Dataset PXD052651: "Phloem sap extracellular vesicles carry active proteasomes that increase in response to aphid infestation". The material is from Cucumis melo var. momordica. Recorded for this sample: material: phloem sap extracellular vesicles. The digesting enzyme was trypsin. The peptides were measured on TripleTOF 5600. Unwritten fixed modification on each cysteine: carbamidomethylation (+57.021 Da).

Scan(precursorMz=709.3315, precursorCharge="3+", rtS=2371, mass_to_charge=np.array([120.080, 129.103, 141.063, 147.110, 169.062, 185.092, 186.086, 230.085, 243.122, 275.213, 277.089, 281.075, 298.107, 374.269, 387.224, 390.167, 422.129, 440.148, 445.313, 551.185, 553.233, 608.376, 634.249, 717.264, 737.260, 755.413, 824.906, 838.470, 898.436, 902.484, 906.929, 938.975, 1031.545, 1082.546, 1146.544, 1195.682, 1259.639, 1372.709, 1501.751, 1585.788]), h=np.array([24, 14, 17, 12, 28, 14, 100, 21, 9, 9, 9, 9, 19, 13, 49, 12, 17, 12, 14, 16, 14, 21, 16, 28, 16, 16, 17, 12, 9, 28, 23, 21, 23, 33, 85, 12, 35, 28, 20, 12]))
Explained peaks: imm(F) (120.080) | y(1)-H2O (129.103) | b(2)-NH3 (169.062) | b(2) (186.086) | y(2) (275.213) | b(3)-NH3 (298.107) | y(3) (374.269) | internal M(ox)EL (390.167) | internal EYM(ox) (440.148) | y(4) (445.313) | internal YM(ox)EL (553.233) | y(5) (608.376) | y(6) (755.413) | y(13)²⁺ (824.906) | y(7) (902.484) | y(9)-CH4SO (1082.546) | y(9) (1146.544) | y(10) (1259.639) | y(11) (1372.709) | y(12) (1501.751)
Best candidate: GQEYM(ox)ELLDEFM(ox)YAVKK
Probability: 99%
Other possibilities: none in contention
Modified residues: oxidation on M5 and oxidation on M12
Formula: C95H144N20O31S2
Precursor mass error: -1.0 ppm
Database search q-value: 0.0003
Measured neutral mass: 2124.973 Da